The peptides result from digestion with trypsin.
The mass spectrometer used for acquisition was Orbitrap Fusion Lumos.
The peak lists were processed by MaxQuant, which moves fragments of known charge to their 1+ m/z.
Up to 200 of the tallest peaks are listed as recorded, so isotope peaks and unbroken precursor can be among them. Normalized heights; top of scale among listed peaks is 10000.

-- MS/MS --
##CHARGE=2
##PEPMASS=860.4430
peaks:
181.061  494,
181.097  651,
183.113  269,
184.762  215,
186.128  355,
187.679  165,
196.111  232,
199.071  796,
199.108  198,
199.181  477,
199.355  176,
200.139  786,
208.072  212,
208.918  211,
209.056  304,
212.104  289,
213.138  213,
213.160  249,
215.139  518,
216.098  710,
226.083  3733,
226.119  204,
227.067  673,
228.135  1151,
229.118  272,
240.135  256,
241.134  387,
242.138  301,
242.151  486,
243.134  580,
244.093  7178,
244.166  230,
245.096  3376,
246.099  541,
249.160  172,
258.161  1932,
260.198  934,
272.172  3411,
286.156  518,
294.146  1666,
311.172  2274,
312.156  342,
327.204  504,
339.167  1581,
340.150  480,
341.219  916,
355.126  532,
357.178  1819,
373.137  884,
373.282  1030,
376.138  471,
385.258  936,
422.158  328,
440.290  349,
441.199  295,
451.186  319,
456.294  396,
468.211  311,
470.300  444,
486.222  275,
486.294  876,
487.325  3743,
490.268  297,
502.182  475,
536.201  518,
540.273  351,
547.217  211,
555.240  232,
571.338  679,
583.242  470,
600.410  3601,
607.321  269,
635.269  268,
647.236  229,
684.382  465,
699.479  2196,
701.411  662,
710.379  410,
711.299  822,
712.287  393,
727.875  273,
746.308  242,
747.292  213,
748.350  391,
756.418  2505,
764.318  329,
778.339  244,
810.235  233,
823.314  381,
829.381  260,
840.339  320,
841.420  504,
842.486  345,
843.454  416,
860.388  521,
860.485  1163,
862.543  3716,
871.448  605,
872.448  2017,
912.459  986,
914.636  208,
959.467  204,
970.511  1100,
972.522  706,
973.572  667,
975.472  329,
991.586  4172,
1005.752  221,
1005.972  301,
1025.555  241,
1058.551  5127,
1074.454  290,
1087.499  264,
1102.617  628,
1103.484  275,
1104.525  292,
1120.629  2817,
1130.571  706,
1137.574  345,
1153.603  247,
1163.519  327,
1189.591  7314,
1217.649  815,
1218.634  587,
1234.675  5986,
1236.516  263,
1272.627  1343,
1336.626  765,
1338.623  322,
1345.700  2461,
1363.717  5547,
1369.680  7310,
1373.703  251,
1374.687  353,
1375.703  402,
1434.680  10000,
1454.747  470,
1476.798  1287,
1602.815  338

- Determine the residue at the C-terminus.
  Residue: lysine (K).

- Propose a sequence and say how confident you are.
  ENIENEEYVINLLK - very high

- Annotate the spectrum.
  y2 (260.20), y3 (373.28), y4 (487.33), y5 (600.41), y6 (699.48), y7 (862.54), y8 (991.59), y9 (1120.63), y10 (1234.68), y11 (1363.72), y12 (1476.80), b2 (244.09), b3 (357.18), b4 (486.22), y4-NH3 (470.30), y8-H2O (973.57), y9-H2O (1102.62), y10-NH3 (1217.65), y11-H2O (1345.70), b2-H2O (226.08), b2-NH3 (227.07), b3-H2O (339.17), b3-NH3 (340.15), b4-H2O (468.21), b5-NH3 (583.24), b6-H2O (711.30), b6-NH3 (712.29), b7-H2O (840.34), a2 (216.10), internal NI-CO (200.14), internal VI (213.16), internal IE-CO (215.14), internal NI (228.14), internal IE (243.13), internal VIN (327.20), internal INL (341.22), internal ENE-H2O (355.13), internal ENE (373.14), internal EEY (422.16), internal VINL (440.29), internal YVIN (490.27), internal ENEE (502.18), internal NEEY (536.20)